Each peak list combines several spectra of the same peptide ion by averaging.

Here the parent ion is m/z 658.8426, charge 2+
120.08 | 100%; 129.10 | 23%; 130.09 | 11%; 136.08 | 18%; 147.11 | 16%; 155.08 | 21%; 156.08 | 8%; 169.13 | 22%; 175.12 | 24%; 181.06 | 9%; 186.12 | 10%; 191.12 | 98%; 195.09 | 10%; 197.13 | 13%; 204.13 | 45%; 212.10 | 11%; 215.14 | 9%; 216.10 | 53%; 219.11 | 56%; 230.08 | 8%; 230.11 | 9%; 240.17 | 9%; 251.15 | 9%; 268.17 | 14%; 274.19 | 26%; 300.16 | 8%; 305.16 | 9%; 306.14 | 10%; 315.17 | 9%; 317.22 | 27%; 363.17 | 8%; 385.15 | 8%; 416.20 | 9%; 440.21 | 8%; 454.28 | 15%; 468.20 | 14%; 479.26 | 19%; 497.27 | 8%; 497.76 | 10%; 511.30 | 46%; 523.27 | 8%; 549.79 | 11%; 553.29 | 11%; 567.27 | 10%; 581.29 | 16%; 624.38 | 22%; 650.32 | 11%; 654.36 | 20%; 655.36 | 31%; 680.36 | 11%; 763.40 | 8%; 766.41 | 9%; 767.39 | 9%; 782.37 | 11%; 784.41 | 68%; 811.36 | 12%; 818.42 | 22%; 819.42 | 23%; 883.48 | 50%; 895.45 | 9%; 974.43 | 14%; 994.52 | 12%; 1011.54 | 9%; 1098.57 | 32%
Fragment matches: 147.11: y1+ +K, 204.13: y2+ +G, 317.22: y3+ +L, 454.28: y4+ +H, 511.30: y5+ +G, 624.38: y6+ +I, 784.41: y7+ +C(cam), 883.48: y8+ +V, 1011.54: y9+ +Q, 1098.57: y10+ +S, 549.79: y10++, 219.11: b2+ +AF, 306.14: b3+ +S, 129.10: y1-H2O+, 130.09: y1-NH3+, 186.12: y2-H2O+, 767.39: y7-NH3+, 994.52: y9-NH3+, 497.76: y9-NH3++, 416.20: b4-H2O+, 191.12: a2+, 650.32: precursor-NH3++, 195.09: int(GH), 216.10: int(SQ), 251.15: int(HL), 315.17: int(SQV), 363.17: int(FSQ), 468.20: int(C(cam)IGH), 120.08: imm(F)
Candidate: AFSQVC(cam)IGHLGK [0.99]
PTMs: carbamidomethylation on C6; Chemical formula: C58H93N17O16S; Theoretical neutral mass: 1315.6707 Da; Intensity explained: 63%; Backbone bonds with an ion: 10 of 11

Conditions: Origin (species): Escherichia coli. Precursors were fragmented using HCD.